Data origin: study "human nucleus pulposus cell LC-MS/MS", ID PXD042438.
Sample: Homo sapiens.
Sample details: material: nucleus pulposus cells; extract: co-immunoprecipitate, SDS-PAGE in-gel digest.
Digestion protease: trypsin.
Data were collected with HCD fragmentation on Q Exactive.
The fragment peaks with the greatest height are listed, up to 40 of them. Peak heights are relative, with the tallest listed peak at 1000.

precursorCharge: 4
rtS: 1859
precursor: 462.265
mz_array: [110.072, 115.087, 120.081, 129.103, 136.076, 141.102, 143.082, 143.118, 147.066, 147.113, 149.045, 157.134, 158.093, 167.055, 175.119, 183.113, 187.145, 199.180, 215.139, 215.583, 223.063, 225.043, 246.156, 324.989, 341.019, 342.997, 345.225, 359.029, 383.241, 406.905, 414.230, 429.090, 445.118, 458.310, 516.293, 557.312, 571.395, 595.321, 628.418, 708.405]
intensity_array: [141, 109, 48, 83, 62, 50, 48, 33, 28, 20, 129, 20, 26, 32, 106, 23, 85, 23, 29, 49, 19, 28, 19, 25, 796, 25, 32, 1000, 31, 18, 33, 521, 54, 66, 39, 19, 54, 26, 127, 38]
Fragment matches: y1+ at 175.12, y2+ at 246.16, y3+ at 345.23, y4+ at 458.31, y5+ at 571.40, y6+ at 628.42, y7++ at 383.24, b2+ at 143.08, y1-NH3+ at 158.09, a2+ at 115.09, imm H at 110.07
Ranked matches:
  AAQVQRLEANHGLLVAR (prob. 0.99)
Theoretical neutral mass: 1845.0333 Da | Protein: Caveolae-associated protein 3 (CAVIN3, Q969G5) | Position in protein: 103-119 | Precursor neutral mass: 1845.031 Da